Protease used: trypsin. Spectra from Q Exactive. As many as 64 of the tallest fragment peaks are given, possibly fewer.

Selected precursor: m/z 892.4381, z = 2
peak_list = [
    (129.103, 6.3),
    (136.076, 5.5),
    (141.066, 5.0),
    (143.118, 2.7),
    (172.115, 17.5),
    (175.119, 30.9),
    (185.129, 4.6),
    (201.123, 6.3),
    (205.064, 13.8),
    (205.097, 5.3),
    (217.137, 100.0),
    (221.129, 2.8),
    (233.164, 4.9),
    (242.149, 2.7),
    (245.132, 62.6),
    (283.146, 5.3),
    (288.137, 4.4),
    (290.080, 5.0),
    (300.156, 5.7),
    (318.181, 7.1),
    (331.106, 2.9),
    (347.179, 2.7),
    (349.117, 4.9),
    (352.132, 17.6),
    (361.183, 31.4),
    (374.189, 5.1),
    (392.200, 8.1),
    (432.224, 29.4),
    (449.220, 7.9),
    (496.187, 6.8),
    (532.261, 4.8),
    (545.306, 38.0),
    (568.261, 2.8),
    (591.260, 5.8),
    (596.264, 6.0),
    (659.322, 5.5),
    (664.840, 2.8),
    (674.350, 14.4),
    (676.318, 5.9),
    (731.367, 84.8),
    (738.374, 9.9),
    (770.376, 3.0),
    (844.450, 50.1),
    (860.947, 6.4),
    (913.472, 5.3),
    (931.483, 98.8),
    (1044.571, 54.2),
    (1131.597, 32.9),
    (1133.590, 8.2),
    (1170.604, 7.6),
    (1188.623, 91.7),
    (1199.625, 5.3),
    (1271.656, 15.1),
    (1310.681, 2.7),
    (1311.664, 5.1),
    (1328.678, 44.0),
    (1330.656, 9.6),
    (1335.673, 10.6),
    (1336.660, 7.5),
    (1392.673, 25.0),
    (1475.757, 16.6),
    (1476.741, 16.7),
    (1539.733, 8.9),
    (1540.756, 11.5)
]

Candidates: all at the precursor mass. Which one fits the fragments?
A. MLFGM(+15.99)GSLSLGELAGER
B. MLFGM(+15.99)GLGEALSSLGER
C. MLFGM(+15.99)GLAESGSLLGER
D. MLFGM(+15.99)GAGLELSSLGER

Option A. In terms of matched b and y ions, the counts are 19 for A, 12 for B, 12 for C and 12 for D.

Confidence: 0.99
Fragment annotation: {"y1+": 175.119, "internal-LA": 185.129, "internal-SL": 201.123, "internal-GM(+15.99)": 205.064, "internal-FG": 205.097, "a2+": 217.137, "internal-LAG": 242.149, "b2+": 245.132, "internal-LGE": 300.156, "internal-LFG": 318.181, "internal-GM(+15.99)GS": 349.117, "internal-FGM(+15.99)": 352.132, "y3+": 361.183, "b3-H2O+": 374.189, "b3+": 392.200, "y4+": 432.224, "b4+": 449.220, "b5-CH4SO+": 532.261, "y5+": 545.306, "a5+": 568.261, "b5+": 596.264, "y13-H2O++": 659.322, "y6+": 674.350, "y7+": 731.367, "y15-CH4SO++": 738.374, "y15++": 770.376, "y8+": 844.450, "y9-H2O+": 913.472, "y9+": 931.483, "y10+": 1044.571, "y11+": 1131.597, "y12-H2O+": 1170.604, "y12+": 1188.623, "y13-CH4SO+": 1271.656, "y14-CH4SO+": 1328.678, "y13+": 1335.673, "y14+": 1392.673, "y15-CH4SO+": 1475.757, "y15+": 1539.733}